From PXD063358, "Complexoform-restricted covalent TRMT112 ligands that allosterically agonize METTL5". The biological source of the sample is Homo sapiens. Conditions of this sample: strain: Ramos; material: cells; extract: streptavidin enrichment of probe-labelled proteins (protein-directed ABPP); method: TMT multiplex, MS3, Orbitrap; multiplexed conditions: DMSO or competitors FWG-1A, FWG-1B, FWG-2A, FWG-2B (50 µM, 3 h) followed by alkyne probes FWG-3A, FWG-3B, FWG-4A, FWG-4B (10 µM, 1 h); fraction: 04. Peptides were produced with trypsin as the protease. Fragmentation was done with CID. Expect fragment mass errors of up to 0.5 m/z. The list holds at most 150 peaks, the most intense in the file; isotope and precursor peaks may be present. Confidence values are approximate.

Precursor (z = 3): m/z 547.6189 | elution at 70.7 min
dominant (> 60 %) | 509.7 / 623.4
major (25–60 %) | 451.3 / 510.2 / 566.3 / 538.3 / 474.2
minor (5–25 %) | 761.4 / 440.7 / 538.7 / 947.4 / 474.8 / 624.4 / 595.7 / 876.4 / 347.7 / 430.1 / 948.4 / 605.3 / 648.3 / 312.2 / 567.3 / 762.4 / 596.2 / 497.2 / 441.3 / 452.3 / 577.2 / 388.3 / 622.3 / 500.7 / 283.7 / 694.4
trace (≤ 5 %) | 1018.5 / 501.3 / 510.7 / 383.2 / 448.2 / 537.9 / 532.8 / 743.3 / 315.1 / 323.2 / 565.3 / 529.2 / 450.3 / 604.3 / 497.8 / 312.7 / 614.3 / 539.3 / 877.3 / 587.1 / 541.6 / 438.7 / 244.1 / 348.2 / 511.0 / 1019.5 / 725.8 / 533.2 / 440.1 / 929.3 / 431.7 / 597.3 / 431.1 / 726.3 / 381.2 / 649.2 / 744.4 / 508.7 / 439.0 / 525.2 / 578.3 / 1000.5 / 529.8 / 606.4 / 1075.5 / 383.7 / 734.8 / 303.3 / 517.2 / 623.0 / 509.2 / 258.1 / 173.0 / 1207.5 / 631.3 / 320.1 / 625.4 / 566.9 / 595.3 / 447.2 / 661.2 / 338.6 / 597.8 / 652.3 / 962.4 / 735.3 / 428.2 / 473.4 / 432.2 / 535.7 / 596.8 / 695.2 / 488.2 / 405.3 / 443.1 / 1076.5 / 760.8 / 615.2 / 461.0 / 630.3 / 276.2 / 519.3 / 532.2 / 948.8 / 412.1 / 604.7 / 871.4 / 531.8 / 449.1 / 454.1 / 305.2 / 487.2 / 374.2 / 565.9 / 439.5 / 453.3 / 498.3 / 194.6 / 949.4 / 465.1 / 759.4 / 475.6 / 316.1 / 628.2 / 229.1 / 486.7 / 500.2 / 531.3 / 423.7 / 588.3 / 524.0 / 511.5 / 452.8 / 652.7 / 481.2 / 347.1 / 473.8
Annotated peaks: 451.3 is y1 | 566.3 is y2 | 283.7 is y2(2+) | 623.4 is y3 | 312.2 is y3(2+) | 694.4 is y4 | 347.7 is y4(2+) | 440.7 is y6(2+) | 497.2 is y7(2+) | 532.8 is y8(2+) | 448.2 is b4 | 577.2 is b5 | 648.3 is b6 | 761.4 is b7 | 876.4 is b8 | 438.7 is b8(2+) | 947.4 is b9 | 474.2 is b9(2+) | 1018.5 is b10 | 509.7 is b10(2+) | 538.3 is b11(2+) | 595.7 is b12(2+) | 605.3 is y3-H2O | 743.3 is b7-H2O | 500.7 is b10-H2O(2+) | 529.2 is b11-H2O(2+) | 430.1 is b4-H2O or b8-H2O(2+) | 449.1 is b4 13C | 452.3 is y1 13C | 578.3 is b5 13C | 606.4 is y3-H2O 13C | 624.4 is y3 13C | 649.2 is b6 13C | 695.2 is y4 13C | 744.4 is b7-H2O 13C | 762.4 is b7 13C | 877.3 is b8 13C | 948.4 is b9 13C | 1019.5 is b10 13C
Best hit: TAFQEALDAAGDK(+304.21) (prob. 99%)
Elemental formula: C65[13C]7H114N16[15N]2O25 | Calculated monoisotopic mass: 1639.8378 Da | Matched intensity: 70% | Cleavages seen: 9 of 12 | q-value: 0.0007 | Source protein: Thioredoxin (TXN, P10599) | Position in protein: 9-21 | Precursor neutral mass: 1639.835 Da